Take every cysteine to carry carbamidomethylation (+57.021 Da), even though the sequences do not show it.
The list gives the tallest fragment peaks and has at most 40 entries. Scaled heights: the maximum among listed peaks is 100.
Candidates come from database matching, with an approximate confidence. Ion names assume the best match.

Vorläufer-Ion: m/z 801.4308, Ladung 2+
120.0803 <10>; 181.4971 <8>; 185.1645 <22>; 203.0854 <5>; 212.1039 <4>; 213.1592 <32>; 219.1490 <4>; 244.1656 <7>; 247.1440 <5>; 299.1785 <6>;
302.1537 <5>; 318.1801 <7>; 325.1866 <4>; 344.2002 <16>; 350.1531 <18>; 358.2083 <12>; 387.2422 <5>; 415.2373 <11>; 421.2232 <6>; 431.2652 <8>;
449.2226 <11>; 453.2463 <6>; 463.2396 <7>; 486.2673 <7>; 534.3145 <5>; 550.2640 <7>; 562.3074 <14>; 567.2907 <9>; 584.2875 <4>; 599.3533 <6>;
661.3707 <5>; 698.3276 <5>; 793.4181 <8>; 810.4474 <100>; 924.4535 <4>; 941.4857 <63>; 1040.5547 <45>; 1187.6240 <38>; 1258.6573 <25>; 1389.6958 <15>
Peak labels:
- 244.1656: y2 +PK
- 358.2083: y3 +N
- 486.2673: y4 +Q
- 599.3533: y5 +L
- 810.4474: y7 +PN
- 941.4857: y8 +M
- 1040.5547: y9 +V
- 1187.6240: y10 +F
- 1258.6573: y11 +A
- 1389.6958: y12 +M
- 213.1592: b2 +LV
- 344.2002: b3 +M
- 415.2373: b4 +A
- 562.3074: b5 +F
- 661.3707: b6 +V
- 793.4181: y7-NH3
- 924.4535: y8-NH3
- 185.1645: a2
- 387.2422: a4
- 534.3145: a5
- 203.0854: int. MA
- 212.1039: int. PN
- 219.1490: int. FV-CO
- 247.1440: int. FV
- 302.1537: int. VMA
- 318.1801: int. AFV
- 325.1866: int. PNL
- 350.1531: int. MAF
- 449.2226: int. VMAF
- 453.2463: int. PNLQ
- 567.2907: int. PNLQN
- 120.0803: imm. F
Best match: LVMAFVMPNLQNPK
How sure: very strong, 99%
Modifications: none
Calculated mass: 1600.8469 Da
Share of listed intensity explained: 91%
Species: Toxoplasma gondii
Neutral mass: 1600.847 Da

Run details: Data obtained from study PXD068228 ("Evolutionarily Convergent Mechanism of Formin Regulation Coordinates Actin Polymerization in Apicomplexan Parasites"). Species of origin: Toxoplasma gondii ME49. The sample: strain: ME49; extract: in-gel tryptic digest. Digestion protease: trypsin. Instrument used: Orbitrap Eclipse.